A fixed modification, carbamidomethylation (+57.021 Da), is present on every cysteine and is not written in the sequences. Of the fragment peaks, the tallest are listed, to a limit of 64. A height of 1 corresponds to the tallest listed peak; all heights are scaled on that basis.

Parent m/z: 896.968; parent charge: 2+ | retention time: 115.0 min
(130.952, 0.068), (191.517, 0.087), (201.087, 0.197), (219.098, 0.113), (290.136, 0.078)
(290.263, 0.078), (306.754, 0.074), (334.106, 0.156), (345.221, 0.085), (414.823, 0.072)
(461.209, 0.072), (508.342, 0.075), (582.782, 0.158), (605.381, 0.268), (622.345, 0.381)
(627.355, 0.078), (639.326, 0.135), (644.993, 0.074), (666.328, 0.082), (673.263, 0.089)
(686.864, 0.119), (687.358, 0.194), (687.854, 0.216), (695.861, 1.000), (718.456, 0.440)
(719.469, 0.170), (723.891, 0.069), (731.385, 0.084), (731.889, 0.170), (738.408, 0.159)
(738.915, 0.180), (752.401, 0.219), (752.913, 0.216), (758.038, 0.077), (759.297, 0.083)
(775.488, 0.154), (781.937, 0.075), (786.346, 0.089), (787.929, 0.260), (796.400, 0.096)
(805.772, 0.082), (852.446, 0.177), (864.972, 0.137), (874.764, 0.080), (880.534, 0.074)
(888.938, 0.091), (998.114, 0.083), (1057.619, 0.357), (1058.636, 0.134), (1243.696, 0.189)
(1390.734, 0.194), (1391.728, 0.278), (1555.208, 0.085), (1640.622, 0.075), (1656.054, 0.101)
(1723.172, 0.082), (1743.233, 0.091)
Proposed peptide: ILGAHIIGPNAGEM(+15.99)IAEA
Chance of being right: 0.99
Lower-ranked matches: nothing close
Molecular formula: C78H129N21O25S; Calculated mass: 1791.9189 Da; Share of listed intensity explained: 59%; Protein's organism: Saccharomyces cerevisiae; Observed mass: 1791.921 Da; Specificity: one end was not made by the enzyme
Ions assigned:
(130.952, 0.068) ?, (191.517, 0.087) ?, (201.087, 0.197) y2-H2O, (219.098, 0.113) y2, (290.136, 0.078) y3
(290.263, 0.078) ?, (306.754, 0.074) ?, (334.106, 0.156) internal GEM(+15.99), (345.221, 0.085) ?, (414.823, 0.072) ?
(461.209, 0.072) internal EM(+15.99)IA, (508.342, 0.075) ?, (582.782, 0.158) ?, (605.381, 0.268) b6, (622.345, 0.381) b13(2+)
(627.355, 0.078) ?, (639.326, 0.135) ?, (644.993, 0.074) ?, (666.328, 0.082) ?, (673.263, 0.089) ?
(686.864, 0.119) b14-H2O(2+), (687.358, 0.194) b14-NH3(2+), (687.854, 0.216) b14-NH3(2+)+i, (695.861, 1.000) b14(2+), (718.456, 0.440) b7
(719.469, 0.170) ?, (723.891, 0.069) ?, (731.385, 0.084) ?, (731.889, 0.170) ?, (738.408, 0.159) ?
(738.915, 0.180) ?, (752.401, 0.219) b15(2+), (752.913, 0.216) ?, (758.038, 0.077) ?, (759.297, 0.083) ?
(775.488, 0.154) b8, (781.937, 0.075) ?, (786.346, 0.089) ?, (787.929, 0.260) b16(2+), (796.400, 0.096) ?
(805.772, 0.082) ?, (852.446, 0.177) b17(2+), (864.972, 0.137) p-CH4SO(2+), (874.764, 0.080) ?, (880.534, 0.074) ?
(888.938, 0.091) ?, (998.114, 0.083) ?, (1057.619, 0.357) b11, (1058.636, 0.134) ?, (1243.696, 0.189) b13
(1390.734, 0.194) b14, (1391.728, 0.278) b14+i, (1555.208, 0.085) ?, (1640.622, 0.075) ?, (1656.054, 0.101) ?
(1723.172, 0.082) ?, (1743.233, 0.091) ?

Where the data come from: Source organism: Saccharomyces cerevisiae. Sample details: material: mitochondria (mitoplasts); genotype: wild type; extract: anti-succinyllysine enrichment. Digestion protease: trypsin. Data were collected with HCD fragmentation on LTQ Orbitrap Elite.